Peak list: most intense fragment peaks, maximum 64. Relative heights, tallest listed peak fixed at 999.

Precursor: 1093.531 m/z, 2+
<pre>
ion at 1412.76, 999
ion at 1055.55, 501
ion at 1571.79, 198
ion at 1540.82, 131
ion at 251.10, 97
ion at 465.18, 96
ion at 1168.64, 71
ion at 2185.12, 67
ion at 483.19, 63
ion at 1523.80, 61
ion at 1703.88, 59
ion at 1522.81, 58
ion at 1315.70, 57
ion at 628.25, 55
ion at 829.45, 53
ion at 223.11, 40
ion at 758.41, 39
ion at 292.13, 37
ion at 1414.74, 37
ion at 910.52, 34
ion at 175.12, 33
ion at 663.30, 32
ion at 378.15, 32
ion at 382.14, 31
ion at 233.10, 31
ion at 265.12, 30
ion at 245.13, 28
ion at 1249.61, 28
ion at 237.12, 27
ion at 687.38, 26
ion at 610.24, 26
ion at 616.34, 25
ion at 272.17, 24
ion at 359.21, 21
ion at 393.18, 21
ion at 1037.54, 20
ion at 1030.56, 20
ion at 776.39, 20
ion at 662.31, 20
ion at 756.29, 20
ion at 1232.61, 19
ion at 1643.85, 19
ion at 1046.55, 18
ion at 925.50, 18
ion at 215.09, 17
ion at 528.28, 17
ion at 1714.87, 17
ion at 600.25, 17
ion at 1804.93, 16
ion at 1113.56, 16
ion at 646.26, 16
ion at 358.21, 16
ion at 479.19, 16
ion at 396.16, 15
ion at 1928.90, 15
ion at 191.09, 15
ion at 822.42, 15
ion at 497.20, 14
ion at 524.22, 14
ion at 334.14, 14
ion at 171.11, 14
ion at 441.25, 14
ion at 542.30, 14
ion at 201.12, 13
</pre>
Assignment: SYMTYQPFLPEAAAGSISPR (prob. 99%)
Monoisotopic mass: 2185.0514 Da
Bond coverage: 15 of 19
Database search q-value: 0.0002
Species: Streptomyces rimosus
Precursor neutral mass: 2185.047 Da
Order taken from the database: S1-Y2, P10-E11, G15-I17
Fragment assignments:
175.12,y1
201.12,internal SI
223.11,a2
233.10,b2-H2O
237.12,internal TY-CO
245.13,internal PF
251.10,b2
265.12,internal TY
272.17,y2
292.13,internal YQ
358.21,internal PFL
359.21,y3
378.15,internal YMT-H2O
382.14,b3
393.18,internal TYQ
396.16,internal YMT
465.18,b4-H2O
483.19,b4
524.22,internal MTYQ
528.28,y11 2+
542.30,y5-NH3
616.34,y6
628.25,b5-H2O
646.26,b5
687.38,y7
758.41,y8
829.45,y9
1037.54,y11-H2O
1055.55,y11
1168.64,y12
1315.70,y13
1412.76,y14
1522.81,y15-H2O
1523.80,y15-NH3
1540.82,y15
1703.88,y16
1804.93,y17

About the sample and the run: Organism: Streptomyces rimosus subsp. rimosus. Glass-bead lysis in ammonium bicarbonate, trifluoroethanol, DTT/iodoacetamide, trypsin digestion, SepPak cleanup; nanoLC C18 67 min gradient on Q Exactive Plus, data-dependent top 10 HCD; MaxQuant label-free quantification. Experimental condition: material: cells. Digest: trypsin. Fragment m/z values are singly charged equivalents where a charge could be assigned, and as recorded otherwise.